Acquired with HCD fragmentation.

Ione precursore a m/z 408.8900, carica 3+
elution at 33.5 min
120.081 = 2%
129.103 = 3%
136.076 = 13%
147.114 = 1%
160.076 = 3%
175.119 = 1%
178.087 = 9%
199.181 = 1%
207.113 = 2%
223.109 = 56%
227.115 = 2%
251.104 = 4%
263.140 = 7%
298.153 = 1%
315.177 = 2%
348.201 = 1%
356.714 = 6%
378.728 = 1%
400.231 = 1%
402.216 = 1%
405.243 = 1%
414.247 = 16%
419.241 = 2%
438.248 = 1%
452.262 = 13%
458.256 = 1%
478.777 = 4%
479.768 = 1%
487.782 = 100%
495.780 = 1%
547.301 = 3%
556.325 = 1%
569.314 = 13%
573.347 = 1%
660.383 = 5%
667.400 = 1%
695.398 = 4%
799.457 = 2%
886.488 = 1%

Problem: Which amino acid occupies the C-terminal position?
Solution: Phenylalanine, symbol F.

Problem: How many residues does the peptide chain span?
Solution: Length: 10 residues.

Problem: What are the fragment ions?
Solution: 263.14 [y2 +PF], 419.24 [y3 +R], 547.30 [y4 +Q], 660.38 [y5 +I], 452.26 [y7 2+ +SR], 487.78 [y8 2+ +A], 569.31 [y9 2+ +Y], 251.10 [b2 +SY], 402.22 [y3-NH3], 799.46 [y6-NH3], 400.23 [y6-NH3 2+], 886.49 [y7-NH3], 478.78 [y8-H2O 2+], 223.11 [a2], 315.18 [int ASR], 120.08 [immonium F], 136.08 [immonium Y]

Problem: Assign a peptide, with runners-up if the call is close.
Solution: SYASRIQRPF
Reliability: almost certain, 99%

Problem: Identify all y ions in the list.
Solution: y2, y3, y4, y5, y7, y8 and y9.

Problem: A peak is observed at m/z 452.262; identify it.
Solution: The ion y7 2+ gives the peak at m/z 452.262; it corresponds to the last 7 residues (SRIQRPF), charge 2+.